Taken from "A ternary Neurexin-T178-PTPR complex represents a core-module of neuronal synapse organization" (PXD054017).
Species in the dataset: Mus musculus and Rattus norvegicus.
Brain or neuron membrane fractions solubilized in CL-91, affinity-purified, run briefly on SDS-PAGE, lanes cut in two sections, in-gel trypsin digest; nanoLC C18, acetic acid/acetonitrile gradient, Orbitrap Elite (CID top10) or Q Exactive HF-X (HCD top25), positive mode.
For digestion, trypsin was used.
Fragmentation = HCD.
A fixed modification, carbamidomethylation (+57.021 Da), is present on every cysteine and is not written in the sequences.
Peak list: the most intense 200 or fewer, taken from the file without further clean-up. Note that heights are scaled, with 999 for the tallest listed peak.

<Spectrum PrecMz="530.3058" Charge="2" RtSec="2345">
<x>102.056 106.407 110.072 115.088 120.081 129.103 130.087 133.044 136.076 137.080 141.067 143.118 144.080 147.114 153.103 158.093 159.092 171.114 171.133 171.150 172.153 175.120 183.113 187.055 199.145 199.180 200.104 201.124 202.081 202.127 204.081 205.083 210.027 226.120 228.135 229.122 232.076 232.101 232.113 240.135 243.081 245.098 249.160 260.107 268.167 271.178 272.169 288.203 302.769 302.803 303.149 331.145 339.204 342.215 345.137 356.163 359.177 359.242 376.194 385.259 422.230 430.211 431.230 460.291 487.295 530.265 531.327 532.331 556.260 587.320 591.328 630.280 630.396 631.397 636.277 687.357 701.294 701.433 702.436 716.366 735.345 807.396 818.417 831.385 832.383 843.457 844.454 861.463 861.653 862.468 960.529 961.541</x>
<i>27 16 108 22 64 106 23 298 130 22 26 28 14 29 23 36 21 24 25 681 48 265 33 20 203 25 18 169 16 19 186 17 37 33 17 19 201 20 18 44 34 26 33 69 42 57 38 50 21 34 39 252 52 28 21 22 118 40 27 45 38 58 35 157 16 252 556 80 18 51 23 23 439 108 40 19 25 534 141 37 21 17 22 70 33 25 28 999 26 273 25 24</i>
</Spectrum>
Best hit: VVCAVATALR (confident)
Molecular formula: C45H82N14O13S; Calculated mass: 1058.5907 Da; Intensity explained: 65%; Bonds covered: 8 of 9; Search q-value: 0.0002; Precursor neutral mass: 1058.597 Da; Order not shown by the fragments: V5-A6
Ions assigned: 861.463 is y8 | 171.150 is a2 | 701.433 is y7 | 630.396 is y6 | 133.044 is imm C(cam) | 862.468 is y8 isotope | 175.120 is y1 | 331.145 is internal-VCA | 199.145 is b2 | 232.076 is internal-CA | 204.081 is internal-CA-CO | 460.291 is y4 | 702.436 is y7 isotope | 359.177 is b3 | 631.397 is y6 isotope | 260.107 is internal-VC | 430.211 is b4 | 271.178 is y2-NH3 | 288.203 is y2 | 172.153 is a2 isotope | 359.242 is y3 | 422.230 is y8-H2O++ | 158.093 is y1-NH3 | 342.215 is y3-NH3 | 143.118 is internal-AV-CO | 960.529 is y9 | 843.457 is y8-H2O | 171.114 is internal-AV | 232.113 is internal-VC-CO | 205.083 is internal-CA-CO isotope